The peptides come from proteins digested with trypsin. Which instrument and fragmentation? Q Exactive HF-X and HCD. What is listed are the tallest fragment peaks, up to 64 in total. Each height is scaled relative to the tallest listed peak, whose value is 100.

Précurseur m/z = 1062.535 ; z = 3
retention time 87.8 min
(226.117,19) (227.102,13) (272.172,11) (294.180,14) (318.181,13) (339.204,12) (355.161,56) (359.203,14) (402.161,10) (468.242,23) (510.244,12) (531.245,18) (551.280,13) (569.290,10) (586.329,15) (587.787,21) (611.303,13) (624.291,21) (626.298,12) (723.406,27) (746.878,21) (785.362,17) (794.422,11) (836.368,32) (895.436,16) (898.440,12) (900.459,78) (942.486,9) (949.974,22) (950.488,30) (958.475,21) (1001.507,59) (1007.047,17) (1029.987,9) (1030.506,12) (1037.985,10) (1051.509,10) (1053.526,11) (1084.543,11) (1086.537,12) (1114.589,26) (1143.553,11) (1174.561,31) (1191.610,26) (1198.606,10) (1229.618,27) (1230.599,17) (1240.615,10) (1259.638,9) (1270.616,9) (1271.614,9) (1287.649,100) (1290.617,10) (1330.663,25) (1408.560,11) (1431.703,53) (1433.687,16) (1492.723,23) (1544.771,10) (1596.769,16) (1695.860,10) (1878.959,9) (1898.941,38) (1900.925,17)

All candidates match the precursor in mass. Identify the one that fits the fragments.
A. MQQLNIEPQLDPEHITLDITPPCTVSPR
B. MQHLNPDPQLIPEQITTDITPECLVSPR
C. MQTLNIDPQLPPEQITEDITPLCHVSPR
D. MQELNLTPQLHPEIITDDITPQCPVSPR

B. Matched b and y fragment ions: 3 for A, 17 for B, 2 for C and 2 for D.

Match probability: 99%
Fragment matches:
226.117 → internal PQ
227.102 → internal PE
272.172 → y2+
339.204 → internal PQL
355.161 → internal PEQ
359.203 → y3+
468.242 → internal IPEQ
510.244 → b4+
531.245 → b9++
551.280 → internal PDPQL
569.290 → internal PEQIT
587.787 → b10++
624.291 → b5+
836.368 → b7+
900.459 → y8+
949.974 → y17++
1001.507 → y9+
1084.543 → b19-NH3++
1114.589 → y10+
1174.561 → b10+
1229.618 → y11+
1270.616 → b11-NH3+
1271.614 → b11-NH3+ 13C
1287.649 → b11+
1330.663 → y12+
1431.703 → y13+
1898.941 → y17+